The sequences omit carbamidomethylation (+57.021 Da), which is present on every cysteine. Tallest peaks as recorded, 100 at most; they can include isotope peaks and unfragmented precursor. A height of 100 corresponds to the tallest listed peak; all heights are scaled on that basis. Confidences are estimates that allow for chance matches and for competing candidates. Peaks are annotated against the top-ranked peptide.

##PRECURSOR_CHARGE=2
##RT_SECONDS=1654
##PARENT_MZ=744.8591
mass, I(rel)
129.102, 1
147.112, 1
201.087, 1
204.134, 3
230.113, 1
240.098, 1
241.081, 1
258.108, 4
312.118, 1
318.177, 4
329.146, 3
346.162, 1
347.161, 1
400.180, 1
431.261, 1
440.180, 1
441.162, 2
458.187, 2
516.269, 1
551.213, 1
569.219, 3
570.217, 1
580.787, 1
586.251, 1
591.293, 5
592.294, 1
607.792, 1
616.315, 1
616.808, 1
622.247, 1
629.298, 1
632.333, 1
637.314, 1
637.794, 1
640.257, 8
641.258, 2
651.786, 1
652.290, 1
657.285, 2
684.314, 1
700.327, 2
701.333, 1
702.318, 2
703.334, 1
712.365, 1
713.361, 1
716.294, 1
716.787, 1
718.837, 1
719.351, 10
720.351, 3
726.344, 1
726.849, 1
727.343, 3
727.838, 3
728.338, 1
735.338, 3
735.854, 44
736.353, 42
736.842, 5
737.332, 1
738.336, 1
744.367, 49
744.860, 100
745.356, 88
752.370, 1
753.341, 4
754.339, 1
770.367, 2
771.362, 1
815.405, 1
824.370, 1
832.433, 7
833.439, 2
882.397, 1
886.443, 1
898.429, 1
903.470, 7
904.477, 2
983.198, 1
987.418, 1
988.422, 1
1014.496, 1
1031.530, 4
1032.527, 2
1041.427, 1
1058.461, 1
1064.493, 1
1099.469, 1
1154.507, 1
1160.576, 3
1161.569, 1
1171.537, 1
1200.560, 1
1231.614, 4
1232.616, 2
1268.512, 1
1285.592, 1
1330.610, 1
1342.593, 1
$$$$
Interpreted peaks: y1-H2O (129.102) | y1 (147.112) | internal EA (201.087) | y2 (204.134) | a2 (230.113) | b2-H2O (240.098) | b2-NH3 (241.081) | b2 (258.108) | b3-NH3 (312.118) | y3 (318.177) | b3 (329.146) | internal AEQA (400.180) | y4 (431.261) | b4-H2O (440.180) | b4-NH3 (441.162) | b4 (458.187) | y9++ (516.269) | b5-NH3 (569.219) | b5-NH3 isotope (570.217) | y10++ (580.787) | b5 (586.251) | y5 (591.293) | y5 isotope (592.294) | y11-NH3++ (607.792) | y11++ (616.315) | b6-NH3 (640.257) | b6-NH3 isotope (641.258) | b6 (657.285) | y6-NH3 (702.318) | y6 (719.351) | y6 isotope (720.351) | precursor-H2O++ (735.854) | precursor-H2O++ isotope (736.353) | precursor++ (744.860) | precursor++ isotope (745.356) | b7-H2O (752.370) | b7-NH3 (753.341) | b7-NH3 isotope (754.339) | b7 (770.367) | y7-NH3 (815.405) | y7 (832.433) | y7 isotope (833.439) | y8-NH3 (886.443) | b8 (898.429) | y8 (903.470) | y8 isotope (904.477) | y9-NH3 (1014.496) | y9 (1031.530) | y9 isotope (1032.527) | b9-NH3 (1041.427) | b9 (1058.461) | b10-NH3 (1154.507) | y10 (1160.576) | y10 isotope (1161.569) | b10 (1171.537) | y11 (1231.614) | y11 isotope (1232.616) | b11 (1285.592) | b12 (1342.593)
Sequences that fit:
* QEAEQAIQCLNGK, very strong, 99%
Elemental formula: C60H101N19O23S | Calculated monoisotopic mass: 1487.7038 Da | Share of listed intensity explained: 82% | Observed mass: 1487.704 Da | Order not shown by the fragments: Q1-E2

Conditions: Conditions of this sample: run type: standard. The data were collected using HCD fragmentation. Material: synthetic peptides.